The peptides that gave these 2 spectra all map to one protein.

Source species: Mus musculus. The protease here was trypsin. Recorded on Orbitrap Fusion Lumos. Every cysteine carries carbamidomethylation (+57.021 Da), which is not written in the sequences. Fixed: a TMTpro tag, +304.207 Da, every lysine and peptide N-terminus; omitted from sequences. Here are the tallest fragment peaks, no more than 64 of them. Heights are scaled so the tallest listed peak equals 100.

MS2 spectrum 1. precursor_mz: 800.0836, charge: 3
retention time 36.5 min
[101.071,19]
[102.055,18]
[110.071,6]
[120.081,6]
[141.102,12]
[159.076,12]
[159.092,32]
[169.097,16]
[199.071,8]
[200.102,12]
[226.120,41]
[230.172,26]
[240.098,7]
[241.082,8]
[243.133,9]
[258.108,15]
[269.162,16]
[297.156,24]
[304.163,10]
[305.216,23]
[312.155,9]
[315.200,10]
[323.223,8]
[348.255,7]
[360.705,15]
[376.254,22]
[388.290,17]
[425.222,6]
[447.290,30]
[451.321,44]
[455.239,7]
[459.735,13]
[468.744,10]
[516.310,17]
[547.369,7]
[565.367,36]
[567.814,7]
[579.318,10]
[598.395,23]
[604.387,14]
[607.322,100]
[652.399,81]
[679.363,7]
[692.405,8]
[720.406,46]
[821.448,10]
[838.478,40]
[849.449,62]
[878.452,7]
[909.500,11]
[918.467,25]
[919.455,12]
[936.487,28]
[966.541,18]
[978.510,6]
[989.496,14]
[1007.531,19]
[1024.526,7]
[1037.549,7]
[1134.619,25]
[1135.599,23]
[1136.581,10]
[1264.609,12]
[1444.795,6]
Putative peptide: AACLESAQEPAGAWSNK (prob. 99%)
Assigned peaks: 101.071 (imm(Q)) | 102.055 (imm(E)) | 141.102 (internal-PA-28) | 159.076 (internal-SA) | 159.092 (imm(W)) | 169.097 (internal-PA) | 200.102 (internal-AQ) | 226.120 (internal-PAG) | 240.098 (internal-QE-18) | 243.133 (internal-LE) | 258.108 (internal-QE) | 297.156 (internal-PAGA) | 305.216 (cleaved tag) | 348.255 (a1) | 376.254 (b1) | 447.290 (b2) | 451.321 (y1) | 565.367 (y2) | 567.814 (y8^2) | 579.318 (a3) | 607.322 (b3) | 652.399 (y3) | 720.406 (b4) | 821.448 (y4-17) | 838.478 (y4) | 849.449 (b5) | 909.500 (y5) | 918.467 (b6-18) | 936.487 (b6) | 966.541 (y6) | 989.496 (b7-18) | 1007.531 (b7) | 1134.619 (y8) | 1264.609 (b9)

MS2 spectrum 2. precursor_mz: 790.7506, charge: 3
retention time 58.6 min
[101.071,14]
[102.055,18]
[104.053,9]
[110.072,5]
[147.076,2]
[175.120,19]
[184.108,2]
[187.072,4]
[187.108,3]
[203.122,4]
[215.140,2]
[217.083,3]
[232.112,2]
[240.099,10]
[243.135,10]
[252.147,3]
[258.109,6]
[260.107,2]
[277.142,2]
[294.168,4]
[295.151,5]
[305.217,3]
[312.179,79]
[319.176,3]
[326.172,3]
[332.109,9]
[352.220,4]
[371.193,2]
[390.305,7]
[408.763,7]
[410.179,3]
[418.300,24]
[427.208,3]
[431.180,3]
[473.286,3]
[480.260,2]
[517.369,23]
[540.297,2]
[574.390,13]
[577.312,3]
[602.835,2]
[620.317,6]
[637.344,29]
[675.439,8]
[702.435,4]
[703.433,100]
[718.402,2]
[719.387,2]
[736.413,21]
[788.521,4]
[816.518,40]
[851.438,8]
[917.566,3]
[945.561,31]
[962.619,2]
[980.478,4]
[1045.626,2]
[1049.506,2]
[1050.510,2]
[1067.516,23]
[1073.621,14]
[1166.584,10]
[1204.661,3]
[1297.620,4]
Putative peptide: IVGELEQMVSEDVPLDHR (prob. 99%)
Assigned peaks: 101.071 (imm(Q)) | 102.055 (imm(E)) | 104.053 (imm(M)) | 110.072 (imm(H)) | 175.120 (y1) | 187.072 (internal-GE) | 187.108 (internal-VS) | 215.140 (internal-EL-28) | 217.083 (internal-SE) | 232.112 (internal-QM-28) | 240.099 (internal-EQ-18) | 243.135 (internal-EL) | 258.109 (internal-EQ) | 260.107 (internal-QM) | 294.168 (y2-18) | 295.151 (y2-17) | 305.217 (cleaved tag) | 312.179 (y2) | 319.176 (y5^2) | 326.172 (internal-PLD) | 332.109 (internal-SED) | 371.193 (internal-LEQ) | 390.305 (a1) | 410.179 (y3-17) | 418.300 (b1) | 427.208 (y3) | 431.180 (internal-VSED) | 517.369 (b2) | 540.297 (y4) | 574.390 (b3) | 620.317 (y5-17) | 637.344 (y5) | 675.439 (a4) | 703.433 (b4) | 718.402 (y6-18) | 719.387 (y6-17) | 736.413 (y6) | 788.521 (a5) | 816.518 (b5) | 851.438 (y7) | 917.566 (a6) | 945.561 (b6) | 980.478 (y8) | 1045.626 (a7) | 1049.506 (y9-18) | 1050.510 (y9-18 isotope) | 1067.516 (y9) | 1073.621 (b7) | 1166.584 (y10) | 1204.661 (b8) | 1297.620 (y11)

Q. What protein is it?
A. Vigilin (Hdlbp, Q8VDJ3).

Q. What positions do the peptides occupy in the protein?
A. AACLESAQEPAGAWSNK (51-67), IVGELEQMVSEDVPLDHR (1120-1137).

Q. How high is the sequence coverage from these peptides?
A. Coverage = 35/1268 residues = 3%.